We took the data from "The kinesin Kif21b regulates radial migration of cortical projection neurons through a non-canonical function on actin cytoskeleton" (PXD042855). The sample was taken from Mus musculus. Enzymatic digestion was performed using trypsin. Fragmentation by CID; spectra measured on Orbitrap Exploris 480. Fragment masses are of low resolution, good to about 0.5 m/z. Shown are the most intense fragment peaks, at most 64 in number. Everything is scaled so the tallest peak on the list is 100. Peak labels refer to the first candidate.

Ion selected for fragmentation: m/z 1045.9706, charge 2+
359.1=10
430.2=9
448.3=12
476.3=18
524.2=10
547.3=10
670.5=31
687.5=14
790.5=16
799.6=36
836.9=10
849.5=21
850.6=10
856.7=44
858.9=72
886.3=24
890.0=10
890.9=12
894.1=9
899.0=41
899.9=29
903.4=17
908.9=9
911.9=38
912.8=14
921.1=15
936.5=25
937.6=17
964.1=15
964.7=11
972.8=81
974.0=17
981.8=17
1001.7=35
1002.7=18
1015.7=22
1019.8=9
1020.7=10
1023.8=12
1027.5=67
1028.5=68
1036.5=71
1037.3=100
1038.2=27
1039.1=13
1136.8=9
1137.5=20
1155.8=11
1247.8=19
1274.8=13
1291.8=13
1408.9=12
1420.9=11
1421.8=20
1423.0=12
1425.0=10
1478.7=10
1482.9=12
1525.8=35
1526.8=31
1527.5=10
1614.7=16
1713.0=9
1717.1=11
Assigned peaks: {"y4": 476.3, "y6 +GH": 670.5, "y7 +E": 799.6, "y8 +H": 936.5, "y10 +VT": 1136.8, "y13 +TC(+57.02)Q(+0.98)": 1526.8, "y15 +SV": 1713.0, "y16++ +Q": 921.1, "b12": 1421.8, "b13 +G": 1478.7, "b15++ +HT": 858.9, "y11-H2O": 1247.8, "b4-H2O": 448.3, "b5-H2O": 547.3, "b10-H2O": 1137.5, "b11-H2O": 1274.8}
Ranking:
* SYQSVTC(+57.02)Q(+0.98)VTHEGHTVEK [90%]
* SYQ(+0.98)SVTC(+57.02)QVTHEGHTVEK [5%]
The doubt is over which residue is modified.
Modified residues: carbamidomethylation on C7 and deamidation on Q8; Molecular formula: C87H135N25O33S; Monoisotopic mass: 2089.9375 Da; Precursor error: -5.2 ppm; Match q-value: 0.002; Neutral mass: 2089.927 Da